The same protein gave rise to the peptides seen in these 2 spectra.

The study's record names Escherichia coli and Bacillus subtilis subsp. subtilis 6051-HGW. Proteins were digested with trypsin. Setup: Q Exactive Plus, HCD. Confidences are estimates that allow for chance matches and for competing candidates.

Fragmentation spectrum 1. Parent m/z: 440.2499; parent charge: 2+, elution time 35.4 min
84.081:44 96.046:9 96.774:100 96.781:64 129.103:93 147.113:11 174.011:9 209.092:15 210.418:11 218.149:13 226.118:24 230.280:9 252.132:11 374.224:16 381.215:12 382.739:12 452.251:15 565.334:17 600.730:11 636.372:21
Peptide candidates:
#1 DKALAYAK	secure
Peak assignments: 84.081 -> K-NH3 immonium | 129.103 -> y1-H2O | 147.113 -> y1 | 218.149 -> y2 | 226.118 -> b2-H2O | 374.224 -> y7-NH3^2 | 381.215 -> y3 | 382.739 -> y7^2 | 452.251 -> y4 | 565.334 -> y5 | 636.372 -> y6

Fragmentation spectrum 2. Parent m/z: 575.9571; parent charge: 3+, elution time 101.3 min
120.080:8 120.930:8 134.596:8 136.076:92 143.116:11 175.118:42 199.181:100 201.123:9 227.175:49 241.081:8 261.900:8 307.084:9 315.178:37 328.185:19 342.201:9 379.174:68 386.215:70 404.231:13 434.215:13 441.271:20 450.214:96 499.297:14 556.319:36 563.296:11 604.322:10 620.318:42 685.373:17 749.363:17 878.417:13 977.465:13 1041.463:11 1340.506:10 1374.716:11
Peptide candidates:
#1 LIVDLMYEEGLAGM[Oxidation]R	secure
Peak assignments: 136.076 -> Y immonium | 175.118 -> y1 | 199.181 -> a2 | 227.175 -> b2 | 315.178 -> y3-CH4SO | 328.185 -> internal-IVD | 379.174 -> y3 | 386.215 -> y4-CH4SO | 441.271 -> b4 | 450.214 -> y4 | 499.297 -> y5-CH4SO | 556.319 -> y6-CH4SO | 563.296 -> y5 | 620.318 -> y6 | 749.363 -> y7 | 878.417 -> y8 | 977.465 -> y9-CH4SO | 1041.463 -> y9

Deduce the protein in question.
Ketol-acid reductoisomerase (NADP(+)) (ilvC, P37253, Bacillus subtilis).

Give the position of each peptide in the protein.
DKALAYAK (162-169), LIVDLMYEEGLAGMR (233-247).

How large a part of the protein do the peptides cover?
Sequence coverage: 23/342 residues, 7%.